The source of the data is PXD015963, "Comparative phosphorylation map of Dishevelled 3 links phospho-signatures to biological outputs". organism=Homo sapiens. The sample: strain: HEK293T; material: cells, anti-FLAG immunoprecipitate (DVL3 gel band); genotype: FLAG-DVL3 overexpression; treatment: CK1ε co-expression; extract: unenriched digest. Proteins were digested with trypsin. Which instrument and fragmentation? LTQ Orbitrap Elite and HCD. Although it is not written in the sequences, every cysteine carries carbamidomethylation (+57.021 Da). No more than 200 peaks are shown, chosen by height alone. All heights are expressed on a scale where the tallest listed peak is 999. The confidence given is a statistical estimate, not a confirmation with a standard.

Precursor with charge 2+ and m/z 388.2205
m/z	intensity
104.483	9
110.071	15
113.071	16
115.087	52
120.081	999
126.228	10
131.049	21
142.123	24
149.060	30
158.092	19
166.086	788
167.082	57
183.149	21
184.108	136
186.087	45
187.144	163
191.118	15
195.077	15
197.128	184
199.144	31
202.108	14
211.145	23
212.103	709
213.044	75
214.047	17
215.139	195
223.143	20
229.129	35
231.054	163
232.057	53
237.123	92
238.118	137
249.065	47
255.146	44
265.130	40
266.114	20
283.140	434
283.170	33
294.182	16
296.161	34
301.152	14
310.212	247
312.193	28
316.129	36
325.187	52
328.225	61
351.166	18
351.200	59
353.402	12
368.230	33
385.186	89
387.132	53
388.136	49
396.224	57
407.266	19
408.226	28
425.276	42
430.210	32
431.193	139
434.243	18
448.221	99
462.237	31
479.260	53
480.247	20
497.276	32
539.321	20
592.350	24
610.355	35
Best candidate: ITIPNAF [95%]
Mods: none
Elemental formula: C37H58N8O10
Theoretical neutral mass: 774.4276 Da
Share of listed intensity explained: 75%
Bond coverage: 5 of 6
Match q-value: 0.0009
Peptide ends: one end was not made by the enzyme
Assignments: imm F = 120.081, internal-NA-CO = 158.092, y1 = 166.086, internal-IP-CO = 183.149, internal-PN-CO = 184.108, internal-NA = 186.087, a2 = 187.144, b2-H2O = 197.128, internal-IP = 211.145, internal-PN = 212.103, b2 = 215.139, y2 = 237.123, internal-PNA = 283.140, internal-TIP-H2O = 294.182, b3-H2O = 310.212, internal-TIP = 312.193, internal-IPN = 325.187, b3 = 328.225, y3 = 351.166, internal-IPNA = 396.224, b4-H2O = 407.266, b4 = 425.276, y4-H2O = 430.210, y4-NH3 = 431.193, y4 = 448.221, b5 = 539.321, b6-H2O = 592.350, b6 = 610.355